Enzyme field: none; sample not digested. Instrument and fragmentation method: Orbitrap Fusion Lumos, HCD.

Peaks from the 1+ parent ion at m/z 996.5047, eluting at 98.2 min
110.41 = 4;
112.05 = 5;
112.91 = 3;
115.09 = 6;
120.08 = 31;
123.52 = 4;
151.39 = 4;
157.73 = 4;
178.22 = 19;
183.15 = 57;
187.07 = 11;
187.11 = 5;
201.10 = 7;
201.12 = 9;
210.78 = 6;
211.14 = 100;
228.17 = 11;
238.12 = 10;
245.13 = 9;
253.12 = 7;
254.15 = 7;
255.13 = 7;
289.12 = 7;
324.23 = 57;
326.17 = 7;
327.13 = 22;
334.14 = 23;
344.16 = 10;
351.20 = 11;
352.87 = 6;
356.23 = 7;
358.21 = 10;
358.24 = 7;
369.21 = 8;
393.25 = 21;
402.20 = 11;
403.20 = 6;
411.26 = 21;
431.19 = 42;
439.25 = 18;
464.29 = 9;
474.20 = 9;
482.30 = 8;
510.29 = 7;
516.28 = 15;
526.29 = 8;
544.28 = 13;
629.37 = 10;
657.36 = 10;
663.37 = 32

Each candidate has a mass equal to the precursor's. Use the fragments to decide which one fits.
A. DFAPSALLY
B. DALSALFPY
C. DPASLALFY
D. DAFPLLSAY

D

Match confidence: high, 99%
Assigned peaks:
120.08,immonium F
187.07,b2
253.12,y2
324.23,int(PLL)
334.14,b3
358.21,int(FPL)
403.20,a4
411.26,int(PLLS)
431.19,b4
482.30,int(PLLSA)
516.28,a5
544.28,b5
629.37,a6
657.36,b6
663.37,y6